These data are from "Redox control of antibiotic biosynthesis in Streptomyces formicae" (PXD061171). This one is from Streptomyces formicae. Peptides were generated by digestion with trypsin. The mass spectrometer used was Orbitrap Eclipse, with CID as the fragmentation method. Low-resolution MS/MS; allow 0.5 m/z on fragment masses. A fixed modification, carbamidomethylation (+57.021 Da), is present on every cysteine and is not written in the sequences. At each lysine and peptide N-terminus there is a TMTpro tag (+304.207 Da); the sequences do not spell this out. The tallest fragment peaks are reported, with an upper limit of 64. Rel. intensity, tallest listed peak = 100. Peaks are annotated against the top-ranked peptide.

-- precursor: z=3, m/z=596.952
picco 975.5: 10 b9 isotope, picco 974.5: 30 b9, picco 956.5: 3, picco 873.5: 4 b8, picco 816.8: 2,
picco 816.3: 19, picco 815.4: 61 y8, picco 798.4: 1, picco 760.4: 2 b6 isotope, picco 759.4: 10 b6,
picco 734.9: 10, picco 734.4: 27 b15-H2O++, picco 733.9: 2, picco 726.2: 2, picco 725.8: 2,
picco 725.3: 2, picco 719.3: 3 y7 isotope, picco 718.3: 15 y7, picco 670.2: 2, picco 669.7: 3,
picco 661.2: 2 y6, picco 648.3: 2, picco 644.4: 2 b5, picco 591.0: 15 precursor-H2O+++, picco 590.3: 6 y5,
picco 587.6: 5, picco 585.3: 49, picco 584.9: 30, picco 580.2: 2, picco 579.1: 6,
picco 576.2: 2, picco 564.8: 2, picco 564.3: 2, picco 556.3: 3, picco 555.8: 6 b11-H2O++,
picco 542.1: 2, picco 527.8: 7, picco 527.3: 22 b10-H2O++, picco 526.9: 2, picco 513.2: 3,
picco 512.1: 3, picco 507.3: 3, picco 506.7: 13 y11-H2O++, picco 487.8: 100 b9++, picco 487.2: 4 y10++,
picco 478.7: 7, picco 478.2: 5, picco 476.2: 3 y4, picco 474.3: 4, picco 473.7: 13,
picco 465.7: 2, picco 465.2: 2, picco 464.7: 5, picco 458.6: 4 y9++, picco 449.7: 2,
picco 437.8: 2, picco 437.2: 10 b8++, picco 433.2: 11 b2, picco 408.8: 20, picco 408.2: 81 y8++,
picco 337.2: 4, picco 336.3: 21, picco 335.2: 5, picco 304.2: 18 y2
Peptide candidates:
- GAPGGDGGTPGANGDER | firm, 99%
Chemical formula: C65[13C]7H114N22[15N]2O29
Theoretical neutral mass: 1787.8359 Da
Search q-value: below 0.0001
Protein match: non-specific serine/threonine protein kinase (KY5_2389c, A0A291Q7F2)
Protein positions: 481-497
Species: Streptomyces formicae
Precursor neutral mass: 1787.834 Da